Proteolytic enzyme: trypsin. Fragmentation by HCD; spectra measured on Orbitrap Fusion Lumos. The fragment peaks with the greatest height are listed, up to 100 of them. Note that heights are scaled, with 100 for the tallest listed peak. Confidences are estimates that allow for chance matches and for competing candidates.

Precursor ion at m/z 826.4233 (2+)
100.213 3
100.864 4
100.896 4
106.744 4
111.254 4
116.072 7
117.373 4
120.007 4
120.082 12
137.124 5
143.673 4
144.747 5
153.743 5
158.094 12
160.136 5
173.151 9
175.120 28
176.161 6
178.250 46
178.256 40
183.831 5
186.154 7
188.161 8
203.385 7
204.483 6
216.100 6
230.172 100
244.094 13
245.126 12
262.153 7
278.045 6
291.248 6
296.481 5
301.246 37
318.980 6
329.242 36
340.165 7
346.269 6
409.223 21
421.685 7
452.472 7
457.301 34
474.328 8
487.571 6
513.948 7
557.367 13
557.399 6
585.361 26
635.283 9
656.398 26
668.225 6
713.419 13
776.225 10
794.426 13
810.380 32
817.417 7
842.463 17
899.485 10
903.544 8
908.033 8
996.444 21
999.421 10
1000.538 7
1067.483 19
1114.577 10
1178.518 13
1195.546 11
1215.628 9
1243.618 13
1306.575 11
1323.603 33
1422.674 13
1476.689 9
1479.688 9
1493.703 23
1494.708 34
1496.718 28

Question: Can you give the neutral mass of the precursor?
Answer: Neutral mass: 1650.832 Da; formula: (m/z − 1.00728) × 2.

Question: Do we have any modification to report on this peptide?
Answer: Yes. Modification entry: a TMT 6/10/11-plex tag on the N-terminus.

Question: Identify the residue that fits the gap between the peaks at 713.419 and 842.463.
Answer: Gap: 129.044 | Match: glutamate (E) | Residue mass: 129.043

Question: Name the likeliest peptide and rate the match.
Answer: [TMT6plex]-VQQAGEGTNEFSR
Match probability: 99%

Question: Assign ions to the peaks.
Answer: 120.082 imm. F | 158.094 y1-17 | 175.120 y1 | 216.100 internal-TN | 230.172 tag ion | 244.094 internal-NE | 245.126 y2-17 | 262.153 y2 | 301.246 a1 | 329.242 b1 | 409.223 y3 | 457.301 b2 | 557.367 a3 | 585.361 b3 | 635.283 y5-17 | 656.398 b4 | 713.419 b5 | 810.380 y7 | 817.417 precursor-18^2+ | 842.463 b6 | 899.485 b7 | 996.444 y9 | 1000.538 b8 | 1067.483 y10 | 1114.577 b9 | 1178.518 y11-17 | 1195.546 y11 | 1215.628 a10 | 1243.618 b10 | 1306.575 y12-17 | 1323.603 y12

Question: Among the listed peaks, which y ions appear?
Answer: y1, y2, y3, y7, y9, y10, y11 and y12.

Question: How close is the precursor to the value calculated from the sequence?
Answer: Expected m/z 826.4155; deviation +9.4 ppm.

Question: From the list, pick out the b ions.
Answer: b1, b2, b3, b4, b5, b6, b7, b8, b9 and b10.